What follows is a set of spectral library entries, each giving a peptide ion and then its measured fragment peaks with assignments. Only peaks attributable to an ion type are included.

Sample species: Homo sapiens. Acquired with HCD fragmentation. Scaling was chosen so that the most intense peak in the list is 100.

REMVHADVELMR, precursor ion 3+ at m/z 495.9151
110.0714 [73] immonium H
158.0919 [4] y1-NH3
175.1187 [23] y1
209.1031 [3] int HA
229.1176 [2] int VE
286.1507 [5] b2
289.1320 [5] y2-NH3
306.1594 [5] y2
324.1293 [3] int HAD
327.1624 [55] b5++
344.1443 [3] int DVE
362.6806 [9] b6++
389.1949 [4] a3
402.2145 [3] y3-NH3
411.1864 [6] b7-H2O++
411.6813 [3] b7-NH3++
417.1894 [14] b3
419.2428 [17] y3
420.1944 [51] b7++
469.7278 [7] b8++
485.7416 [8] y8++
488.2641 [40] a4
489.9095 [4] precursor-H2O+++
490.2463 [4] precursor-H2O+++ isotope
499.2337 [4] b4-NH3
516.2591 [100] b4
534.2498 [13] b9++
548.2855 [24] y4
625.3228 [3] a5
647.3539 [40] y5
653.3175 [12] b5
762.3796 [49] y6
833.4163 [50] y7
839.3744 [3] b7
970.4812 [4] y8
Confidence: very strong